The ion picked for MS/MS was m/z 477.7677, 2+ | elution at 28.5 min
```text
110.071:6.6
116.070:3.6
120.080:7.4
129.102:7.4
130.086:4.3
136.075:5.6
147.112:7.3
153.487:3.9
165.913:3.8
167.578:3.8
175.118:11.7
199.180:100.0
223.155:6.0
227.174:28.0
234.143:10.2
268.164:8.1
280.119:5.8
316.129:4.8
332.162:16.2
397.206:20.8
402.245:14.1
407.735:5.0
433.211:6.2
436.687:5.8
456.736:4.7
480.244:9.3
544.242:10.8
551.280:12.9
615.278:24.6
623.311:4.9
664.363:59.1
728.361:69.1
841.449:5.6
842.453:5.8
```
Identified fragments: 129.102: y1-H2O; 130.086: y1-NH3; 136.075: immonium Y; 147.112: y1; 199.180: a2; 227.174: b2; 234.143: y2; 332.162: int LAM(ox); 397.206: y3; 480.244: y4-CH4SO; 544.242: y4; 551.280: y5-CH4SO; 615.278: y5; 664.363: y6-CH4SO; 728.361: y6; 841.449: y7; 842.453: y7 13C
Assignment: LILAM(ox)YSK
Estimated probability: 99%
Monoisotopic mass: 953.5256 Da; Precursor error: -5.0 ppm; Source protein: NADH-quinone oxidoreductase subunit N (nuoN, A5FKK7)

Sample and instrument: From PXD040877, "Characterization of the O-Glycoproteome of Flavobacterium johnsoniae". Sample from Flavobacterium johnsoniae UW101. The sample: strain: UW101; material: soluble fraction; extract: SDS-PAGE gel bands, trypsin digest. The protease here was trypsin. What were the spectra measured on? Orbitrap Fusion Lumos.